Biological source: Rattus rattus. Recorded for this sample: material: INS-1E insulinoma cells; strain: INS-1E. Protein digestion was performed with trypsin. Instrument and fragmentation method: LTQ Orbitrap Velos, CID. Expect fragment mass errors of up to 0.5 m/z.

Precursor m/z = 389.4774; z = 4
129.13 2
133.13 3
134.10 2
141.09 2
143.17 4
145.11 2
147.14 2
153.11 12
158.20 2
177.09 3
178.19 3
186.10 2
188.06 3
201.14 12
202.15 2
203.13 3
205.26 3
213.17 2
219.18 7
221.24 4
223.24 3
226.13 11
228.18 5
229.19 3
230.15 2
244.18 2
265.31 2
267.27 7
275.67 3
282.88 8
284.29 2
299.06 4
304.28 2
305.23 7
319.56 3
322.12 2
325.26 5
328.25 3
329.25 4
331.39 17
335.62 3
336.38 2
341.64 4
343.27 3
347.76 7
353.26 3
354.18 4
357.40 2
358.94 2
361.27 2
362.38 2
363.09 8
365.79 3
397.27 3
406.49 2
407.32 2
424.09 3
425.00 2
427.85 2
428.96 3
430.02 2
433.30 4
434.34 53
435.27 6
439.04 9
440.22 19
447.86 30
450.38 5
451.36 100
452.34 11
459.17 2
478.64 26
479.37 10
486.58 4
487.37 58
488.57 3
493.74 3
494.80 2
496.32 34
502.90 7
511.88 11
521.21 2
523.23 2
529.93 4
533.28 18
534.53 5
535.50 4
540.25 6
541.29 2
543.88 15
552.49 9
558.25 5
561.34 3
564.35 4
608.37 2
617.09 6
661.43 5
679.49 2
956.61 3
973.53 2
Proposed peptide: (+304.21)-EVQTNDLK(+304.21)
Estimated probability: 0.99
Modifications: an iTRAQ 8-plex tag on the N-terminus and an iTRAQ 8-plex tag on K8 | Monoisotopic mass: 1553.8874 Da | Share of listed intensity explained: 54% | Backbone bonds with an ion: 6 of 7 | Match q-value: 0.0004 | Measured neutral mass: 1553.880 Da
Assigned peaks: 451.36 is y(1) | 226.13 is y(1)^2 | 564.35 is y(2) | 679.49 is y(3) | 447.86 is y(5)^2 | 511.88 is y(6)^2 | 434.34 is b(1) | 533.28 is b(2) | 496.32 is b(6)^2 | 487.37 is b(6)-H2O^2 | 543.88 is b(7)-H2O^2 | 331.39 is b(3)^2 or y(3)-H2O^2 | 439.04 is b(5)^2 or y(5)-H2O^2 | 552.49 is y(7)-H2O^2 or b(7)^2 | 435.27 is b(1) M+1 | 452.34 is y(1) M+1